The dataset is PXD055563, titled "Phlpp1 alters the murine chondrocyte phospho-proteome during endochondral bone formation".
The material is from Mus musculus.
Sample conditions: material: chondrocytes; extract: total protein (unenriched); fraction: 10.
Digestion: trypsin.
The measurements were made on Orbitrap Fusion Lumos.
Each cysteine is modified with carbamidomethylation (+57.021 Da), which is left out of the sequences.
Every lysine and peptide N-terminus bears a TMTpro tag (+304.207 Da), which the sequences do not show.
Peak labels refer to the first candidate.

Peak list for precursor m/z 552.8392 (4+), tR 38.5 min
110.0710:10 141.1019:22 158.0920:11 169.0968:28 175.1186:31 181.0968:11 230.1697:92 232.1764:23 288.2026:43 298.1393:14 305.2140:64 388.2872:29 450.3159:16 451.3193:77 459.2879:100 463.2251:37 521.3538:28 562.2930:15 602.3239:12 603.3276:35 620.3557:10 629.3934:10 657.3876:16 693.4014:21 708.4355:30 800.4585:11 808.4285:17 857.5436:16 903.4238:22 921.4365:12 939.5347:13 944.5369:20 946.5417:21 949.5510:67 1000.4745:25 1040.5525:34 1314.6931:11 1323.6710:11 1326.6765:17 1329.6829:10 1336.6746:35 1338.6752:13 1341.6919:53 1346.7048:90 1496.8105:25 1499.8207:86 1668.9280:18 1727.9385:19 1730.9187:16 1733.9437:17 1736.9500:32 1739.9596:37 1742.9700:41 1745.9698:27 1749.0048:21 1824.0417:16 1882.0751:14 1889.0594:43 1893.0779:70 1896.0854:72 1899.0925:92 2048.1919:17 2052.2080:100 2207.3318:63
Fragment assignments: 451.3193 = y1 +K; 305.2140 = intact tag
Suggested sequence: KAESGDKEK, 0.60